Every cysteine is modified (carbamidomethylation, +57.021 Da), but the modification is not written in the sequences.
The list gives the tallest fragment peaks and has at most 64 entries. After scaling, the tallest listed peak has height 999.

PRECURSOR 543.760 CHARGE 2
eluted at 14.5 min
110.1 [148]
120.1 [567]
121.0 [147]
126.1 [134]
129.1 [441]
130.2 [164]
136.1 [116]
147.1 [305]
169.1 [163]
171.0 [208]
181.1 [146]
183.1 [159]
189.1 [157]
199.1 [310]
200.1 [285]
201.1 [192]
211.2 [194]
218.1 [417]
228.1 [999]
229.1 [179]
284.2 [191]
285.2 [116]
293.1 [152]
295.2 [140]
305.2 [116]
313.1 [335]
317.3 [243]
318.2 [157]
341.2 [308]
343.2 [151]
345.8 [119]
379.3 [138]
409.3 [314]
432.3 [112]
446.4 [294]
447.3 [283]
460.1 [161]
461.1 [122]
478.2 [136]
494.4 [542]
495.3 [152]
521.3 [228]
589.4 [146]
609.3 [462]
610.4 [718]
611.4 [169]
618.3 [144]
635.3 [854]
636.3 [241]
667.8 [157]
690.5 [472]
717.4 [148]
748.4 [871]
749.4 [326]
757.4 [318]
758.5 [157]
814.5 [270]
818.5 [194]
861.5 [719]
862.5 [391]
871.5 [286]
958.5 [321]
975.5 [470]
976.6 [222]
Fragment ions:
147.1,y1
218.1,y2
317.3,y3
446.4,y4
609.3,y5
305.2,y5²⁺
478.2,b5
129.1,y1-H2O
199.1,b2-H2O
313.1,b4-H2O
460.1,b5-H2O
189.1,a2
120.1,imm F
136.1,imm Y
What it could be: {"ESGGFYEVAK": "99%"}
Chemical formula: C49H71N11O17 | Calculated monoisotopic mass: 1085.5029 Da | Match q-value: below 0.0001 | From protein: Uncharacterized protein (Nmar_1179, A9A5S0) | Measured neutral mass: 1085.505 Da | Order taken from the database: E1-F5

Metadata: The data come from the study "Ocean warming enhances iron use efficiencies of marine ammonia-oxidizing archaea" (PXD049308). The sample originates from Nitrosopumilus maritimus SCM1. Conditions of this sample: strain: SCM1; material: whole cells; medium: trace metal clean medium with 1 mM ammonia. The digest was prepared with trypsin. These spectra were measured on Orbitrap Fusion. Fragment m/z values are accurate only to about 0.5.